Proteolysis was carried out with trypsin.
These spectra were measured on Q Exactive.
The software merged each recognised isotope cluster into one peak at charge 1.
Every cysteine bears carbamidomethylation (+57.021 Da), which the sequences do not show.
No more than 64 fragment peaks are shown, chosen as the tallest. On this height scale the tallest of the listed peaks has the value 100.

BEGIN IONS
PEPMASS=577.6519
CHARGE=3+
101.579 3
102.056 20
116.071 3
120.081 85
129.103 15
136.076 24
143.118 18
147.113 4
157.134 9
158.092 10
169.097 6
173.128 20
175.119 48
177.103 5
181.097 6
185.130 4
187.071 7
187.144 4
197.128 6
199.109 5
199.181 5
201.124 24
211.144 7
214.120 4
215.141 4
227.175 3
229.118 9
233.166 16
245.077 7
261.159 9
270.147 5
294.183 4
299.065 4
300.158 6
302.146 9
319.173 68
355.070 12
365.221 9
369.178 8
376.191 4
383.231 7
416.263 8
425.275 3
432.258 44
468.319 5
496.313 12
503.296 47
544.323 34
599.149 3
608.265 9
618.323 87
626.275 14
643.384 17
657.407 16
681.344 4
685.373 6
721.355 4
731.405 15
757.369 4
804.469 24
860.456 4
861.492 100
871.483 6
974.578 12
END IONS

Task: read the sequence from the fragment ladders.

The precursor has m/z 577.6519 and charge 3+, which gives a neutral mass of 1729.934 Da.

Reading the y ions from the C-terminus, with water plus a proton (19.018) as the start:
y1 175.119: +156.101 = R
y3 319.173: +144.054 = perhaps G + S (order unknown)
y4 432.258: +113.085 = L/I
y5 503.296: +71.038 = A
y6 618.323: +115.027 = D
y7 731.405: +113.082 = L/I
y8 860.456: +129.051 = E
Delta (MH+ - last y): 870.49 = a gap, not read here

b ladder (N-terminus first), start = proton (1.007):
b2 169.097: +168.090 = perhaps A + P (order unknown)
b3 270.147: +101.050 = T
b4 383.231: +113.084 = L/I
b5 496.313: +113.082 = L/I
b6 643.384: +147.071 = F
b8 871.483: +228.099 = perhaps D + L/I, or E + V, or M + P, or N + N (order unknown)

Putting the steps together: <gap 168.090>TLLF<gap 228.099>ELDAL<gap 144.054>R. This is not a full sequence. Read L as L or I.

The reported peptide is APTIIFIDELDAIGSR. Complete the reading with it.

168.090 = AP (calculated 168.090)
228.099 = ID (calculated 228.111)
144.054 = GS (calculated 144.053)
Its calculated mass is 1729.925 Da, and the precursor gives 1729.934.

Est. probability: 90%
Matched peaks:
175.119	y1
319.173	y3
432.258	y4
503.296	y5
618.323	y6
731.405	y7
860.456	y8
169.097	b2
270.147	b3
383.231	b4
496.313	b5
643.384	b6
871.483	b8
158.092	y1-NH3
302.146	y3-NH3
365.221	b4-H2O
468.319	a5
157.134	int(AI-CO)
181.097	int(PT-H2O)
185.130	int(AI)
187.071	int(DA)
187.144	int(TI-CO)
197.128	int(TI-H2O)
199.109	int(PT)
199.181	int(II-CO)
201.124	int(ID-CO)
215.141	int(TI)
227.175	int(II)
229.118	int(ID)
233.166	int(IF-CO)
245.077	int(DE)
261.159	int(IF)
300.158	int(LDA)
376.191	int(FID)
425.275	int(PTII)
102.056	imm E
120.081	imm F